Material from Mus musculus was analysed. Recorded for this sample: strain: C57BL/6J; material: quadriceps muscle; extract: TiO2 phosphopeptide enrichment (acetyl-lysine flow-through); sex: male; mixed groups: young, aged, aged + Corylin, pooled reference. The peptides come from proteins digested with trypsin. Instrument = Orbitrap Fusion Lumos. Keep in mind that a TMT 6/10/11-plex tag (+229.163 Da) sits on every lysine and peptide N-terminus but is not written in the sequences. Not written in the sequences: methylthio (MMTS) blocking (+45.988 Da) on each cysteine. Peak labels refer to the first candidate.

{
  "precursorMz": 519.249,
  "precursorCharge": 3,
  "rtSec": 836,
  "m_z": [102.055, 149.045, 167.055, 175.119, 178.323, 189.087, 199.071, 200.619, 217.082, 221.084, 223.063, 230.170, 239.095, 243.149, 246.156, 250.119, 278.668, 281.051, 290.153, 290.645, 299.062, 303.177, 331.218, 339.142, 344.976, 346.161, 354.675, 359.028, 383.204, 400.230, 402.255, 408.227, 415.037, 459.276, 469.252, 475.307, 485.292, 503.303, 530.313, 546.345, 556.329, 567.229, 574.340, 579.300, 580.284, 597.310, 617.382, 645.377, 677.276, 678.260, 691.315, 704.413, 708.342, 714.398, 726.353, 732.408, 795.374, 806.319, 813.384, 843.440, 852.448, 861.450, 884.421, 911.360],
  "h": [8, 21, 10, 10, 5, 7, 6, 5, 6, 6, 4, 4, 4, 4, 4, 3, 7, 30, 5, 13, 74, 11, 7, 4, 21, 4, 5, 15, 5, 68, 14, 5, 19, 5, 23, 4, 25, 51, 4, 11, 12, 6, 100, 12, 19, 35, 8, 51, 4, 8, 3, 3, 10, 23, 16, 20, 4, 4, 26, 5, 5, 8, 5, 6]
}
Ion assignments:
| m/z | ion |
|---|---|
| 102.055 | E immonium |
| 175.119 | y1 |
| 189.087 | SE-CO internal |
| 199.071 | SE-H2O internal |
| 200.619 | y4++ |
| 217.082 | SE internal |
| 230.170 | whole tag |
| 246.156 | y2 |
| 303.177 | y3 |
| 331.218 | b1 |
| 339.142 | y6-H2O++ |
| 383.204 | y4-NH3 |
| 400.230 | y4 |
| 402.255 | b2 |
| 469.252 | y5-H3PO4 |
| 475.307 | a3 |
| 485.292 | b3-H2O |
| 503.303 | b3 |
| 546.345 | a4 |
| 556.329 | b4-H2O |
| 567.229 | y5 |
| 574.340 | b4 |
| 597.310 | y6-H3PO4 |
| 617.382 | a5 |
| 645.377 | b5 |
| 677.276 | y6-H2O |
| 678.260 | y6-NH3 |
| 704.413 | a6 |
| 714.398 | b6-H2O |
| 726.353 | y7-H3PO4 |
| 732.408 | b6 |
| 806.319 | y7-H2O |
| 813.384 | y8-H3PO4 |
| 843.440 | b7-H2O |
| 861.450 | b7 |
| 884.421 | y9-H3PO4 |
| 911.360 | y8 |
Suggested sequence: TATAASEQS[Phospho]PGAR
Confidence in the match: 0.99
PTMs: phosphorylation on S9
Molecular formula: C57[13C]4H104N18[15N]O26P
Calculated monoisotopic mass: 1554.7242 Da
Matched intensity: 66%
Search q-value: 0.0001
Protein: NEDD4-like E3 ubiquitin-protein ligase WWP2 (Wwp2, Q9DBH0)
Position in protein: 203-215
Measured neutral mass: 1554.725 Da
Stretches of unproven order: none